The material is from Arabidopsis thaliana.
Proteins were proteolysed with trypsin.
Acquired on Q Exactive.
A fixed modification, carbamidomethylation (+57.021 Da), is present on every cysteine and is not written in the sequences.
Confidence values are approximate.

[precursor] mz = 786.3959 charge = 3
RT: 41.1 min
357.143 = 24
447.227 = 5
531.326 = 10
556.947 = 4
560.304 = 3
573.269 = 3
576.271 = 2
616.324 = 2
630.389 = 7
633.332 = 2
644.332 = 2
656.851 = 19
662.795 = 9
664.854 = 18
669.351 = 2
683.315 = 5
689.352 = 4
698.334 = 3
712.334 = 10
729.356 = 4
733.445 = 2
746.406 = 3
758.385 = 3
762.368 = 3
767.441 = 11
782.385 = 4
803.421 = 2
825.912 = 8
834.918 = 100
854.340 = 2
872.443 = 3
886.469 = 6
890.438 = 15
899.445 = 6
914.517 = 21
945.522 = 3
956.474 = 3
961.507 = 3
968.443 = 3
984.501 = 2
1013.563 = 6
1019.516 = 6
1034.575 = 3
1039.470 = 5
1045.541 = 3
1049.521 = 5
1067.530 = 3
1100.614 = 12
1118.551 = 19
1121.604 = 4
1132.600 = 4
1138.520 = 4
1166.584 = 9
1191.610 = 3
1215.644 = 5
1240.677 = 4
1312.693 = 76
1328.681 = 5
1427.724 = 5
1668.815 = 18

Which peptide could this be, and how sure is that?
FELGLEPGSDPDSVFHVGEVVK
Reliability: 99%

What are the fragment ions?
- internal-PGSD, 357.14
- b4, 447.23
- b5, 560.30
- y6, 630.39
- y12(2+), 656.85
- internal-PDSVFH, 683.32
- b6, 689.35
- y7, 767.44
- y16-H2O(2+), 825.91
- y16(2+), 834.92
- y17-H2O(2+), 890.44
- y17(2+), 899.45
- y8, 914.52
- y19(2+), 984.50
- y9, 1013.56
- y10, 1100.61
- y11, 1215.64
- y12, 1312.69
- y13, 1427.72
- y16, 1668.82

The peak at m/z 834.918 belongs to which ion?
The peak at m/z 834.918 is assigned to y16(2+), which represents the last 16 residues (PGSDPDSVFHVGEVVK), charge 2+.

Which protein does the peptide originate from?
rRNA biogenesis protein RRP5 (RRP5, F4J8K6), residues 607 to 628; it is shared, with other genes numbering 4.